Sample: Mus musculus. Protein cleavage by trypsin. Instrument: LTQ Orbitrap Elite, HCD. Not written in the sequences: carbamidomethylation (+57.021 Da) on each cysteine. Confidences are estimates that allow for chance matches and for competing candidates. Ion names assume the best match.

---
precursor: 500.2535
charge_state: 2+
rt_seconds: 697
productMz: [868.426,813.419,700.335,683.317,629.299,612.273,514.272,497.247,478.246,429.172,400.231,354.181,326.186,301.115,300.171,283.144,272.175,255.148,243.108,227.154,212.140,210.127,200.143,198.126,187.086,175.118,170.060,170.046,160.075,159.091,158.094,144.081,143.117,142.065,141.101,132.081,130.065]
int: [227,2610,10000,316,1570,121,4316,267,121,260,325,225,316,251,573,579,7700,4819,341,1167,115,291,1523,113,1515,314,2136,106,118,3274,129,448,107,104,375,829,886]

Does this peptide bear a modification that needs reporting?
No modification to report.

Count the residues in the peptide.
Number of residues: 8.

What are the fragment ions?
158.09 y1-NH3, 159.09 imm W, 175.12 y1, 243.11 int. NQ, 255.15 y2-NH3, 272.18 y2, 300.17 b2, 301.12 int. ADN, 400.23 y3, 429.17 int. ADNQ, 497.25 y4-NH3, 514.27 y4, 612.27 y5-NH3, 629.30 y5, 683.32 y6-NH3, 700.34 y6, 813.42 y7

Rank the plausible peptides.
{"WIADNQPR": "near certain, 99%"}

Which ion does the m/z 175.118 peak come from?
The ion y1 gives the peak at m/z 175.118; it corresponds to the last residue (R), charge 1+.

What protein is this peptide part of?
Nonsense-mediated mRNA decay factor SMG7 (Smg7, Q5RJH6), residues 464 to 471.

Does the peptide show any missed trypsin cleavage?
No site was missed.